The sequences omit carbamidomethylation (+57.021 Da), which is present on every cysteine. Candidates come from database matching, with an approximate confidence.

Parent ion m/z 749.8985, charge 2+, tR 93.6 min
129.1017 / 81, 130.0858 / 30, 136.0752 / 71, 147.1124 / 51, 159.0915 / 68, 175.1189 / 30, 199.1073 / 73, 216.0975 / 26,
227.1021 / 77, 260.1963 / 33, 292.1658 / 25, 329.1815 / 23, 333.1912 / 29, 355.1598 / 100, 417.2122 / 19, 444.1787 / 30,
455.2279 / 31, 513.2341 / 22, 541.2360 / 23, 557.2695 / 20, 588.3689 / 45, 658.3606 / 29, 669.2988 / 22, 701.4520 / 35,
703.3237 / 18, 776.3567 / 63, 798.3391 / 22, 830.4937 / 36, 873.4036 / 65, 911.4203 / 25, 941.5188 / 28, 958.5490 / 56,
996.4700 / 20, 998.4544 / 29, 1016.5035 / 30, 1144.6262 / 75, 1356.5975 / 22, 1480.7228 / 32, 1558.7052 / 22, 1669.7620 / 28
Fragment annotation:
  129.1017 y_1-18
  130.0858 y_1-17
  147.1124 y_1
  159.0915 Imm-W
  199.1073 a_2
  216.0975 int. SQ
  227.1021 b_2
  260.1963 y_2
  329.1815 int. LSQ
  355.1598 b_3
  541.2360 b_4
  557.2695 int. WQEL
  588.3689 y_5
  669.2988 b_5
  701.4520 y_6
  798.3391 b_6
  830.4937 y_7
  911.4203 b_7
  941.5188 y_8-17
  958.5490 y_8
  998.4544 b_8
  1144.6262 y_9
Peptide call: PEQWQELSQLIK (99%)
Modified residues: none | Molecular formula: C68H107N17O21 | Explained intensity: 63% | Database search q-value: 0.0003 | Precursor neutral mass: 1497.782 Da | Residues the ladder does not order: P1-E2, Q9-L10

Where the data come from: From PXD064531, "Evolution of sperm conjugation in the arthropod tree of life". Digestion: trypsin. Tandem mass spectra were obtained on Orbitrap Fusion Lumos.